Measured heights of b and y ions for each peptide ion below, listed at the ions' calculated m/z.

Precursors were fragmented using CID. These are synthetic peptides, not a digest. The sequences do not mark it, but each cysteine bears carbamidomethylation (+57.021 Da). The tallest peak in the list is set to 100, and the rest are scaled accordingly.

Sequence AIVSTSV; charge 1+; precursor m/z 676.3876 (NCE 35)
205.118 [5](y2) 284.197 [22](b3) 306.166 [5](y3) 371.229 [42](b4)
393.198 [35](y4) 472.277 [38](b5) 492.266 [44](y5) 559.309 [100](b6)
605.350 [2](y6)

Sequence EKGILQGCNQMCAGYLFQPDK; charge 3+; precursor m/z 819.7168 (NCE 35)
258.145 [5](b2) 262.140 [3](y2) 315.166 [2](b3) 335.200 [2](b6^2)
359.193 [81](y3) 363.711 [5](b7^2) 428.250 [19](b4) 455.737 [2](y7^2)
484.248 [6](y8^2) 487.251 [23](y4) 500.748 [9](b9^2) 519.766 [6](y9^2)
541.334 [12](b5) 564.777 [12](b10^2) 599.782 [20](y10^2) 630.297 [20](b11^2)
634.320 [95](y5) 665.302 [14](y11^2) 669.393 [26](b6) 710.312 [27](b12^2)
726.414 [25](b7) 729.331 [13](y12^2) 745.831 [32](b13^2) 747.404 [92](y6)
774.342 [21](b14^2) 786.353 [21](y13^2) 855.873 [18](b15^2) 866.368 [4](y14^2)
886.445 [12](b8) 894.879 [79](y15^2) 910.467 [43](y7) 912.416 [30](b16^2)
958.908 [41](y16^2) 967.488 [100](y8) 985.950 [21](b17^2) 1000.488 [12](b9)
1015.450 [30](y17^2) 1038.526 [95](y9) 1049.979 [99](b18^2) 1071.992 [6](y18^2)
1098.505 [6](b19^2) 1100.503 [11](y19^2) 1128.547 [8](b10) 1156.019 [8](b20^2)
1164.550 [4](y20^2) 1198.556 [60](y10) 1259.587 [14](b11) 1329.597 [19](y11)
1419.618 [5](b12) 1457.655 [1](y12)

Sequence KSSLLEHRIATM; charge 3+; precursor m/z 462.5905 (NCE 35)
150.058 [13](y1) 251.106 [17](y2) 322.143 [2](y3) 364.697 [29](y6^2)
398.222 [11](b7^2) 416.250 [3](b4) 429.219 [4](y7^2) 435.227 [7](y4)
476.272 [6](b8^2) 485.761 [3](y8^2) 529.334 [4](b5) 532.814 [10](b9^2)
542.303 [3](y9^2) 568.333 [23](b10^2) 585.819 [16](y10^2) 591.328 [12](y5)
618.857 [78](b11^2) 629.335 [100](y11^2) 658.377 [6](b6) 728.387 [12](y6)
857.430 [4](y7)

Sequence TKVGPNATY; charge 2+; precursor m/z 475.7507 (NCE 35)
182.081 [30](y1) 230.150 [48](b2) 283.129 [22](y2) 329.218 [20](b3)
354.166 [4](y3) 385.214 [10](b8^2) 386.240 [25](b4) 565.262 [28](y5)
597.336 [8](b6) 622.283 [28](y6) 668.373 [25](b7) 721.352 [100](y7)
769.420 [64](b8) 849.446 [2](y8)

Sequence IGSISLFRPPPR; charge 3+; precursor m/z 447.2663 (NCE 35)
171.113 [5](b2) 258.145 [1](b3) 385.227 [100](y6^2) 437.761 [3](b8^2)
441.769 [16](y7^2) 466.277 [4](y4) 485.285 [12](y8^2) 486.287 [14](b9^2)
541.827 [5](y9^2) 585.343 [29](y10^2) 613.854 [80](y11^2)

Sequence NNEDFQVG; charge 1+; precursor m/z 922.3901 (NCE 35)
358.136 [2](b3) 450.235 [2](y4) 473.163 [5](b4) 620.231 [15](b5)
694.304 [1](y6) 748.290 [33](b6) 847.358 [100](b7)

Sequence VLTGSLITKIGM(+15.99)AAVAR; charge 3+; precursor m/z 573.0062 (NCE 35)
213.160 [6](b2) 314.207 [2](b3) 345.224 [5](y3) 346.181 [2](y7^2)
402.723 [2](y8^2) 416.262 [4](y4) 457.289 [2](b9^2) 458.261 [3](b5)
466.771 [9](y9^2) 487.299 [3](y5) 513.832 [2](b10^2) 517.295 [16](y10^2)
542.342 [3](b11^2) 615.860 [2](b12^2) 630.379 [13](y12^2) 634.334 [2](y6)
651.378 [4](b13^2) 673.895 [10](y13^2) 684.429 [3](b7) 686.897 [6](b14^2)
691.356 [9](y7) 702.406 [20](y14^2) 736.431 [3](b15^2) 752.929 [100](y15^2)
785.477 [2](b8) 804.440 [3](y8) 809.471 [4](y16^2) 913.572 [2](b9)

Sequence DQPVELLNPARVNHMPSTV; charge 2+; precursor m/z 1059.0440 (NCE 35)
341.146 [1](b3) 403.219 [26](y4) 440.214 [3](b4) 534.259 [15](y5)
556.287 [3](y10^2) 569.257 [5](b5) 617.333 [2](b11^2) 661.835 [3](y12^2)
666.867 [5](b12^2) 671.318 [15](y6) 682.341 [10](b6) 718.377 [3](y13^2)
723.889 [2](b13^2) 774.919 [6](y14^2) 785.361 [12](y7) 792.418 [47](b14^2)
795.425 [15](b7) 839.441 [4](y15^2) 857.938 [100](b15^2) 884.429 [17](y8)
888.975 [5](y16^2) 906.465 [10](b16^2) 909.468 [10](b8) 937.501 [49](y17^2)
949.981 [8](b17^2) 1000.505 [44](b18^2) 1001.531 [71](y18^2) 1006.520 [7](b9)
1040.531 [78](y9) 1077.557 [2](b10) 1111.568 [4](y10) 1208.620 [57](y11)
1233.659 [14](b11) 1322.663 [35](y12) 1332.727 [23](b12) 1435.747 [14](y13)
1446.770 [21](b13) 1548.832 [7](y14) 1583.829 [30](b14) 1677.874 [3](y15)
1714.869 [72](b15)